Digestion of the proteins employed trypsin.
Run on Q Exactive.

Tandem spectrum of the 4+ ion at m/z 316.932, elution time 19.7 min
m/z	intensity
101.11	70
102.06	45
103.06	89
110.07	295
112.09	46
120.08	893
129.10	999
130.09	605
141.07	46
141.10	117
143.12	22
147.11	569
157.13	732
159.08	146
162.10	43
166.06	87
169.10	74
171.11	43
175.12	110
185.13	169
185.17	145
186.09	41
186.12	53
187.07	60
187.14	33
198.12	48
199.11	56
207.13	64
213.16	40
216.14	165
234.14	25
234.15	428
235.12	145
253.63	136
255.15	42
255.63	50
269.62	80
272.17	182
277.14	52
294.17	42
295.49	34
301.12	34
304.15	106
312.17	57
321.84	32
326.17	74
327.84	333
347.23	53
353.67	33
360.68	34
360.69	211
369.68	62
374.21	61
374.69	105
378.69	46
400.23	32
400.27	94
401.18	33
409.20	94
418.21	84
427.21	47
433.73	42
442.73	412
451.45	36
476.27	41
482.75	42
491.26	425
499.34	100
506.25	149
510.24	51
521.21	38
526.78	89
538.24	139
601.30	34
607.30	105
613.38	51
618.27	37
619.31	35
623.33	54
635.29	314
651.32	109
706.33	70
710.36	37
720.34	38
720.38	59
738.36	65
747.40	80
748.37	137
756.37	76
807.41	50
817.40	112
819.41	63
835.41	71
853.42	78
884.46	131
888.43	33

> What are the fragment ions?
147.11 -> y1+, 234.15 -> y2+, 347.23 -> y3+, 476.27 -> y4+, 747.40 -> y6+, 374.21 -> y6++, 884.46 -> y7+, 442.73 -> y7++, 295.49 -> y7+++, 491.26 -> y8++, 327.84 -> y8+++, 526.78 -> y9++, 213.16 -> b2+, 129.10 -> y1-H2O+, 130.09 -> y1-NH3+, 216.14 -> y2-H2O+, 433.73 -> y7-H2O++, 482.75 -> y8-NH3++, 185.17 -> a2+, 401.18 -> RDE internal, 409.20 -> HRD internal, 506.25 -> PHRD internal, 538.24 -> HRDE internal, 635.29 -> PHRDE internal, 748.37 -> PHRDEL internal, 101.11 -> immonium K, 102.06 -> immonium E, 110.07 -> immonium H, 112.09 -> immonium R-NH3

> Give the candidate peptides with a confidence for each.
VLAPHRDELSK [confident]